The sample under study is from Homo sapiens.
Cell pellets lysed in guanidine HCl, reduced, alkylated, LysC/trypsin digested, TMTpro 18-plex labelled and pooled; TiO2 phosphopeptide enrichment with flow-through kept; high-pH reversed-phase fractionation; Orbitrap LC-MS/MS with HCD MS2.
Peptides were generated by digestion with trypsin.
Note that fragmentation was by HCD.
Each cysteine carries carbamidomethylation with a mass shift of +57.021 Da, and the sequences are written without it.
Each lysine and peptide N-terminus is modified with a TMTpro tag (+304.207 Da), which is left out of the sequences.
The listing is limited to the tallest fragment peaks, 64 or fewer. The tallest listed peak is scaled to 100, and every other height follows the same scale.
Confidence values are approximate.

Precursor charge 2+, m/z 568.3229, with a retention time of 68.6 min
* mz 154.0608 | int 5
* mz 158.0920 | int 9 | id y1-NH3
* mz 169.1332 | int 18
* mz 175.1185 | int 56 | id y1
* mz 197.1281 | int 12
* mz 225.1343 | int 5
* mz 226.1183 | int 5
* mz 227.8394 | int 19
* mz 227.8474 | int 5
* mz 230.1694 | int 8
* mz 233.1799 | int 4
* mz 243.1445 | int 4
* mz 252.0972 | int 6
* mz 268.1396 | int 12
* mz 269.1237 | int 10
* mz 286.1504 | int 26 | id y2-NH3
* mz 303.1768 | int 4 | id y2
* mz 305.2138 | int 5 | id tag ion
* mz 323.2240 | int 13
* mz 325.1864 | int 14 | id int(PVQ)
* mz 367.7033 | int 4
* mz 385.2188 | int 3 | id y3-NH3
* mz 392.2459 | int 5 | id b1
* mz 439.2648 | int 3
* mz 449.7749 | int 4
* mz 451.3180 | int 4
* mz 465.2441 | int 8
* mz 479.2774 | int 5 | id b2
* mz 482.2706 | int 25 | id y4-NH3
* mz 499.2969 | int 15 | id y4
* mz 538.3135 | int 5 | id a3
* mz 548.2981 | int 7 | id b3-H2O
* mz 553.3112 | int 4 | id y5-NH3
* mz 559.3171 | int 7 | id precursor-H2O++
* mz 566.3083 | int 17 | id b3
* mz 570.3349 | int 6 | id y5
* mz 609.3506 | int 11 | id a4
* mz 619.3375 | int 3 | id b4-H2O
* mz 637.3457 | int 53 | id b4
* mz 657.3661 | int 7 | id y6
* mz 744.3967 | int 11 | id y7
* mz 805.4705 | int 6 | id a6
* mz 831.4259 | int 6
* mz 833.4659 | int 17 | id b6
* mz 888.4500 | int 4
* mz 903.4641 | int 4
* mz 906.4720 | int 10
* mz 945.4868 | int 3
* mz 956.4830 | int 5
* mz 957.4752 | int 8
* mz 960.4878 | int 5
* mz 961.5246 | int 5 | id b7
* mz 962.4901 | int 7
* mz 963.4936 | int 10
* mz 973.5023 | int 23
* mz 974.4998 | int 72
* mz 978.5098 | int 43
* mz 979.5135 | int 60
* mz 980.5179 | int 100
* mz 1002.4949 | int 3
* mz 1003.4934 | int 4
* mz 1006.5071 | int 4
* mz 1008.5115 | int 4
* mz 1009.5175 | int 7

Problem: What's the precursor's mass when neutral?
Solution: 1134.631 Da, found by subtracting 1.00728 from the m/z and multiplying the difference by 2.

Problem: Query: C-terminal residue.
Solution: Residue: arginine (R).

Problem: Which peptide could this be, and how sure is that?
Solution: SSSAPVQR (99%)

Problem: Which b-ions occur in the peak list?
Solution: b1, b2, b3, b4, b6 and b7.

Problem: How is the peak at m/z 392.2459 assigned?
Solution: The ion observed at m/z 392.2459 is b1. It represents the first residue (S), charge 1+.